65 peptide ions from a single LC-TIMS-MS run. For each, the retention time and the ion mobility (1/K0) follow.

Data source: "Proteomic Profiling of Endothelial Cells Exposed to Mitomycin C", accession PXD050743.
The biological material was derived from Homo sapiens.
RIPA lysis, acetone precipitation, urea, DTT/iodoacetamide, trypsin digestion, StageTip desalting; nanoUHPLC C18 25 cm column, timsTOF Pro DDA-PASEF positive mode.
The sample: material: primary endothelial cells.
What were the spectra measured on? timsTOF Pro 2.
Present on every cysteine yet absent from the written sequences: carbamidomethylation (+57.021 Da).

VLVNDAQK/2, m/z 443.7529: 9.3 min, 1/K0 0.805
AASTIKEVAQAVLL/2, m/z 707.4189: 52.1 min, 1/K0 0.986
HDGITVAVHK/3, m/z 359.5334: 10.3 min, 1/K0 0.700
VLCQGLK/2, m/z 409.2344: 11.9 min, 1/K0 0.766
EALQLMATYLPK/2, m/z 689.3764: 51.5 min, 1/K0 1.010
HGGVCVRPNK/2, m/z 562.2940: 6.1 min, 1/K0 0.864
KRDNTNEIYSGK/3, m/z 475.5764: 7.0 min, 1/K0 0.785
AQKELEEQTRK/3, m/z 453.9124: 5.7 min, 1/K0 0.753
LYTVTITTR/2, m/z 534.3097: 26.7 min, 1/K0 0.885
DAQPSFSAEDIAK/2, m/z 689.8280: 25.8 min, 1/K0 0.988
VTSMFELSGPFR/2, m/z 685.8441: 50.7 min, 1/K0 0.945
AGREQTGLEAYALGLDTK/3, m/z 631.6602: 36.2 min, 1/K0 0.924
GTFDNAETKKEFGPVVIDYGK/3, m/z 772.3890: 34.5 min, 1/K0 0.973
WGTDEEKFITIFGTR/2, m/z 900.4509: 51.6 min, 1/K0 1.121
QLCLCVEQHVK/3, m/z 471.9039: 22.4 min, 1/K0 0.787
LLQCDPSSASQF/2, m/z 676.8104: 29.0 min, 1/K0 0.954
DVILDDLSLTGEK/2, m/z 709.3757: 49.0 min, 1/K0 0.980
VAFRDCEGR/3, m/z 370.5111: 8.8 min, 1/K0 0.693
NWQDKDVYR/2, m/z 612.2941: 12.4 min, 1/K0 0.917
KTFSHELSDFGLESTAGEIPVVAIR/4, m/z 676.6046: 52.4 min, 1/K0 0.944
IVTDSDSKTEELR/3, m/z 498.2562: 11.1 min, 1/K0 0.800
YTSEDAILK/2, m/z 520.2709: 18.5 min, 1/K0 0.872
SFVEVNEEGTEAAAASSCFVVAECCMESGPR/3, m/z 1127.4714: 49.8 min, 1/K0 1.109
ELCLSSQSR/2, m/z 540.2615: 13.6 min, 1/K0 0.869
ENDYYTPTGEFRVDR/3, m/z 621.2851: 26.7 min, 1/K0 0.876
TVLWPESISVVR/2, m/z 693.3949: 50.9 min, 1/K0 0.977
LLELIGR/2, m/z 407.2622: 35.6 min, 1/K0 0.773
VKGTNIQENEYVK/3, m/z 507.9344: 12.6 min, 1/K0 0.799
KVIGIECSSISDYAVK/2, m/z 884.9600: 30.9 min, 1/K0 1.105
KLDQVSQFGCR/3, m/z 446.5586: 15.5 min, 1/K0 0.726
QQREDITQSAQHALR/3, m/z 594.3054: 13.9 min, 1/K0 0.900
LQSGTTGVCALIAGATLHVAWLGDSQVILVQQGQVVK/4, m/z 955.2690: 62.0 min, 1/K0 1.183
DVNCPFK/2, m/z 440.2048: 15.2 min, 1/K0 0.761
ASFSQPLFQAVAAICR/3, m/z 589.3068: 58.0 min, 1/K0 0.853
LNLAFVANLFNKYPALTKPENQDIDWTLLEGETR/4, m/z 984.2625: 61.6 min, 1/K0 1.002
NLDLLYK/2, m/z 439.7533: 32.1 min, 1/K0 0.792
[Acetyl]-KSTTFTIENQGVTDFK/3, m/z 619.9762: 35.8 min, 1/K0 0.816
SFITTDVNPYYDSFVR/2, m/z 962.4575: 51.6 min, 1/K0 1.161
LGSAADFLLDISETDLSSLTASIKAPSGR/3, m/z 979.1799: 63.1 min, 1/K0 1.164
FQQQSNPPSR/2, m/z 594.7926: 7.2 min, 1/K0 0.881
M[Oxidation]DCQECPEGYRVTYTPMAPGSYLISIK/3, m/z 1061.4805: 51.2 min, 1/K0 1.068
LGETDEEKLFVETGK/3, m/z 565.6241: 28.4 min, 1/K0 0.878
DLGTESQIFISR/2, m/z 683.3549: 36.9 min, 1/K0 0.967
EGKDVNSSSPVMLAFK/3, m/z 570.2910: 34.6 min, 1/K0 0.808
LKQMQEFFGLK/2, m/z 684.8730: 38.6 min, 1/K0 1.005
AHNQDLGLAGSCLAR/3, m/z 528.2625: 21.4 min, 1/K0 0.848
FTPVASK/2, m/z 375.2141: 10.3 min, 1/K0 0.747
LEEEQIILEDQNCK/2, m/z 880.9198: 28.2 min, 1/K0 1.083
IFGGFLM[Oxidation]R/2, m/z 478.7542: 39.1 min, 1/K0 0.812
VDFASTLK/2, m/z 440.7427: 24.5 min, 1/K0 0.798
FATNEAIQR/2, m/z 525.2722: 13.4 min, 1/K0 0.840
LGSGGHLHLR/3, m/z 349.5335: 10.2 min, 1/K0 0.708
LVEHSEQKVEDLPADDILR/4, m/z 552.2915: 30.7 min, 1/K0 0.863
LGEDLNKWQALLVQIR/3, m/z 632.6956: 56.9 min, 1/K0 0.916
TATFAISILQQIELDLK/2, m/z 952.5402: 64.0 min, 1/K0 1.188
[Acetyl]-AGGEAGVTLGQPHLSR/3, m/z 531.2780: 27.3 min, 1/K0 0.877
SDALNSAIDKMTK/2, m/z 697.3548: 26.7 min, 1/K0 0.995
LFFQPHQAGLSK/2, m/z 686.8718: 27.6 min, 1/K0 0.990
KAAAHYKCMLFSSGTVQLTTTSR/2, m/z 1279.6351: 64.2 min, 1/K0 1.386
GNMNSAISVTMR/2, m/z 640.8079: 24.8 min, 1/K0 0.938
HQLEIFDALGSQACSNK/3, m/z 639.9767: 40.6 min, 1/K0 0.934
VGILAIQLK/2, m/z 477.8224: 46.7 min, 1/K0 0.827
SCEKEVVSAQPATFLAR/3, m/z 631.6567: 30.1 min, 1/K0 0.829
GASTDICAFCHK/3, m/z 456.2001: 16.9 min, 1/K0 0.766
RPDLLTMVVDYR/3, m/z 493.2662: 49.4 min, 1/K0 0.818